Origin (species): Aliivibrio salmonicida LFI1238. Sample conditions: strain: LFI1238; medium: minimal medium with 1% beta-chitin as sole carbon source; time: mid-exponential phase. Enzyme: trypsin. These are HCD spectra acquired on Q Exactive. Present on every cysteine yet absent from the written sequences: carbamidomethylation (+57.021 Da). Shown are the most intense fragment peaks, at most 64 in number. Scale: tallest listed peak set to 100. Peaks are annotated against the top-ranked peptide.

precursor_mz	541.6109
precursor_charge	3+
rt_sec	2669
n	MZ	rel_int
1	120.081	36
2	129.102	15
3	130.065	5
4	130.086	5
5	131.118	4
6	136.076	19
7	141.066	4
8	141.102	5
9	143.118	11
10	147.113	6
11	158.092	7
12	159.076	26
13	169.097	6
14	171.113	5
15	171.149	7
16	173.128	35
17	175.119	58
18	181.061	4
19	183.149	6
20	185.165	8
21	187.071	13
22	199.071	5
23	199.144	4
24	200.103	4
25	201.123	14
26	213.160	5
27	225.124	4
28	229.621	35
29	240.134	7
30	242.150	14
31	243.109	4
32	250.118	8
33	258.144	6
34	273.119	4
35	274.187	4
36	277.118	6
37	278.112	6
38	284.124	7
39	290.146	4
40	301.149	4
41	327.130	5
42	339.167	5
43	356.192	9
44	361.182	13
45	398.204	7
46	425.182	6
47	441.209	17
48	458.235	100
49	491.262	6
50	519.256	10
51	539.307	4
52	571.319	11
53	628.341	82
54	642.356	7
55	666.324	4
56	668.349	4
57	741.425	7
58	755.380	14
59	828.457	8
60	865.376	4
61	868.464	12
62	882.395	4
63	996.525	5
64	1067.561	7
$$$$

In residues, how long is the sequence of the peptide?
Length: 14 residues.

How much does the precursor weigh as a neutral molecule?
The calculation (m/z − 1.00728) × 3 returns 1621.811 Da.

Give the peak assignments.
175.119 is y1 +R, 290.146 is y2 +D, 361.182 is y3 +A, 458.235 is y4 +P, 229.621 is y4^2+, 571.319 is y5 +L, 628.341 is y6 +G, 741.425 is y7 +I, 828.457 is y8 +S, 242.150 is b2 +LQ, 356.192 is b3 +N, 519.256 is b4 +Y, 666.324 is b5 +F, 882.395 is b7 +ES, 158.092 is y1-NH3, 273.119 is y2-NH3, 441.209 is y4-NH3, 225.124 is b2-NH3, 339.167 is b3-NH3, 865.376 is b7-NH3, 491.262 is a4, 141.102 is int PA-CO, 143.118 is int IG-CO, 169.097 is int PA, 171.113 is int IG, 173.128 is int SI-CO, 201.123 is int SI, 240.134 is int SIG-H2O, 243.109 is int QN, 250.118 is int NY-CO, 258.144 is int SIG, 277.118 is int FE, 278.112 is int NY, 284.124 is int PAD, 425.182 is int NYF, 120.081 is immonium F, 136.076 is immonium Y

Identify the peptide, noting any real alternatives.
LQNYFESIGLPADR
How sure: confident
Probable co-eluting peptide: DAGTVLAQLSENLHR, 3+, precursor 541.95. Ions: 187.071 is b2, 539.307 is y4, 668.349 is y5, 755.380 is y6, 868.464 is y7, 996.525 is y8, 1067.561 is y9